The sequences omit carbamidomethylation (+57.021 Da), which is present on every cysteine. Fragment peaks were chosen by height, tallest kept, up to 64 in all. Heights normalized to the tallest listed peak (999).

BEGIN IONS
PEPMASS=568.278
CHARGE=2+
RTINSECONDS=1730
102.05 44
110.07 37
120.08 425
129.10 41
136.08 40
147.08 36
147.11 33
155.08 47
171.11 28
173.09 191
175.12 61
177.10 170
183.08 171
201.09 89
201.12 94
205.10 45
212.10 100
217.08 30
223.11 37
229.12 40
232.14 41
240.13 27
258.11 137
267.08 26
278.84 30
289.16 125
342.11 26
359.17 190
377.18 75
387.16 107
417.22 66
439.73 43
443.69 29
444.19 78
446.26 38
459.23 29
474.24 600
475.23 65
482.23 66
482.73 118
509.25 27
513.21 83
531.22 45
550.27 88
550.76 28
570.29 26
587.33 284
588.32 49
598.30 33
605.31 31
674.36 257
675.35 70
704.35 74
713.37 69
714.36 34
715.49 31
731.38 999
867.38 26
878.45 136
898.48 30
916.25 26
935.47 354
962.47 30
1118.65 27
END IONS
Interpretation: EAGFGSLGQGGR
ID confidence: 0.99
Other possibilities: none close
Formula: C47H74N16O17 | Calculated monoisotopic mass: 1134.5418 Da | Measured neutral mass: 1134.541 Da
Matched peaks:
731.38,y8
474.24,y5
120.08,imm. F
935.47,y10
587.33,y6
674.36,y7
173.09,a2
183.08,b2-H2O
177.10,int GF-CO
258.11,b3
878.45,y9
289.16,y3
387.16,b4-H2O
201.12,int SL
201.09,b2
444.19,b5-H2O
713.37,y8-H2O
417.22,y4
175.12,y1
205.10,int GF
531.22,b6-H2O
102.05,a1
439.73,y9^2
232.14,y2
459.23,y10-H2O^2
171.11,int LG
570.29,y6-NH3

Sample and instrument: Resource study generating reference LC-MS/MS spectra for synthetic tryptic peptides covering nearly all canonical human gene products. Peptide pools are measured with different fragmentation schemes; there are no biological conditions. Recorded for this sample: run type: standard. How were the ions fragmented? By HCD. The peptides are synthetic standards.